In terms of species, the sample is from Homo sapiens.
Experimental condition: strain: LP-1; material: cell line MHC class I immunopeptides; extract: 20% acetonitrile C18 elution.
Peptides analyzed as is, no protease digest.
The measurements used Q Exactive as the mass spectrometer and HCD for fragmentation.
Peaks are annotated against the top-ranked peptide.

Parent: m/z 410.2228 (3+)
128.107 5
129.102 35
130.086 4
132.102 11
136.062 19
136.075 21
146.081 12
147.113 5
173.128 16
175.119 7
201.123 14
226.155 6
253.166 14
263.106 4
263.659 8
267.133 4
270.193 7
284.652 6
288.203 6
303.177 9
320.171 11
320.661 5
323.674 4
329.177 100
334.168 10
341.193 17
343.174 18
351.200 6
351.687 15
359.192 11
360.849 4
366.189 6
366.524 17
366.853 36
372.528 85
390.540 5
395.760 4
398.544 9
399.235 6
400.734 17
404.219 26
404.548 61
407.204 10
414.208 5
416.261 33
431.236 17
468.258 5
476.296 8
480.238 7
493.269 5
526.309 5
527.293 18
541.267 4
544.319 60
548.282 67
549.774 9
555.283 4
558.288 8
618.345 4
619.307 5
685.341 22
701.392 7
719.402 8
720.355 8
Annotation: 132.102 y1 | 136.075 imm(Y) | 253.166 b2-NH3 | 270.193 b2 | 288.203 y2 | 320.171 internal-RY | 334.168 b5-H2O++ | 341.193 y5++ | 343.174 b5++ | 372.528 y8+++ | 399.235 y3-NH3 | 404.219 parent-H2O+++ | 404.548 parent-NH3+++ | 407.204 b6++ | 416.261 y3 | 480.238 y7++ | 526.309 y4-H2O | 527.293 y4-NH3 | 544.319 y4 | 548.282 b4 | 549.774 y8-NH3++ | 558.288 y8++ | 685.341 b5
Call: LRYDHQQRL (prob. 0.99)
Modified residues: none; Precursor error: -0.6 ppm; Share of listed intensity explained: 53%; Bonds covered: 7 of 8; Protein match: Casein kinase II subunit alpha' (CSNK2A2, P19784); Position in protein: 306-314; Organism: Homo sapiens